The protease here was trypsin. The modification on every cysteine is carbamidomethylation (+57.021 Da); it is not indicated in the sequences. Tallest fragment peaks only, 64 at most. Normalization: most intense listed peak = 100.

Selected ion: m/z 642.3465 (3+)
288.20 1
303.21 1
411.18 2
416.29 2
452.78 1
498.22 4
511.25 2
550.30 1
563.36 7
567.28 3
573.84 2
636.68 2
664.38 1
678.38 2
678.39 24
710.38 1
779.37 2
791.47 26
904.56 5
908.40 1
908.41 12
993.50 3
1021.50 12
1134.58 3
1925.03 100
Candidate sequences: {"(-17.03)-QAEVRPDELLLDFLRK": "99%"}
Formula: C87H141N23O26
Theoretical neutral mass: 1924.0418 Da
Error: -12.5 ppm
Backbone bonds with an ion: 10 of 15
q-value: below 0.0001
Neutral mass: 1924.018 Da
Identified fragments:
288.20 1 none
303.21 1 y2
411.18 2 b4
416.29 2 y3
452.78 1 y7²⁺
498.22 4 none
511.25 2 b9²⁺
550.30 1 none
563.36 7 y4
567.28 3 b5
573.84 2 y9²⁺
636.68 2 p-NH3³⁺
664.38 1 none
678.38 2 none
678.39 24 y5
710.38 1 none
779.37 2 b7
791.47 26 y6
904.56 5 y7
908.40 1 none
908.41 12 b8
993.50 3 none
1021.50 12 b9
1134.58 3 b10
1925.03 100 p